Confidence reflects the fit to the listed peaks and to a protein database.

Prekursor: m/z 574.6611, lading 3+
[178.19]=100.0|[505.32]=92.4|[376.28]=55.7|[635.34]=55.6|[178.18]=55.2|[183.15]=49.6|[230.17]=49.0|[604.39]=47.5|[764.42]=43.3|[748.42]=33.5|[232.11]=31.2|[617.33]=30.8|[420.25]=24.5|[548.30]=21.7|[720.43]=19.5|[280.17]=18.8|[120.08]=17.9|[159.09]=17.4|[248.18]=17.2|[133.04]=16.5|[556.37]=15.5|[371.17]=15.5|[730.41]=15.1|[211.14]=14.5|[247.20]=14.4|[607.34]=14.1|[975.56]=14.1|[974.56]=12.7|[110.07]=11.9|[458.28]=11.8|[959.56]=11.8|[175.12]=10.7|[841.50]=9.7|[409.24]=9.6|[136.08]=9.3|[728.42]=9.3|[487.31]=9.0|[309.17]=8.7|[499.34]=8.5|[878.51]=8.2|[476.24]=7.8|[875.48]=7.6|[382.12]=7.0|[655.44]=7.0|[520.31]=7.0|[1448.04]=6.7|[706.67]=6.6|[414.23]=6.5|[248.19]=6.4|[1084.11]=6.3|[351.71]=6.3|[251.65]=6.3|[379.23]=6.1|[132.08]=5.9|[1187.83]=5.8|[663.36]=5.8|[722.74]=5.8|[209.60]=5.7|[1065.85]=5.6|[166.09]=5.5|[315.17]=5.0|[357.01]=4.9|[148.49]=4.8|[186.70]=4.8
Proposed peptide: (tmt)-W(kyn)QSIPLC(cam)VEK(tmt)
Reliability: 90%
Calculated mass: 1720.9588 Da | Backbone bonds with an ion: 8 of 9 | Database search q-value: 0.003 | Source protein: Complement factor H (CFH, P08603) | Order not shown by the fragments: P5-L6
Matched peaks: 376.28 y(1) | 505.32 y(2) | 604.39 y(3) | 764.42 y(4) | 974.56 y(6) | 420.25 b(1) | 548.30 b(2) | 635.34 b(3) | 748.42 b(4) | 487.31 y(2)-H2O | 617.33 b(3)-H2O | 730.41 b(4)-H2O | 520.31 a(2) | 607.34 a(3) | 720.43 a(4) | 183.15 internal IP-CO | 211.14 internal IP | 371.17 internal PLC(cam) | 133.04 Imm-C(cam) | 159.09 Imm-W | 230.17 cleaved tag | 975.56 y(6) M+1

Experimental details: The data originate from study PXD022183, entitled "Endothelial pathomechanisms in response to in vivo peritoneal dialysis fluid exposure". Organism of origin: Homo sapiens. Enzyme used for proteolysis: trypsin. The instrument in this experiment was Q Exactive; ions were fragmented by HCD.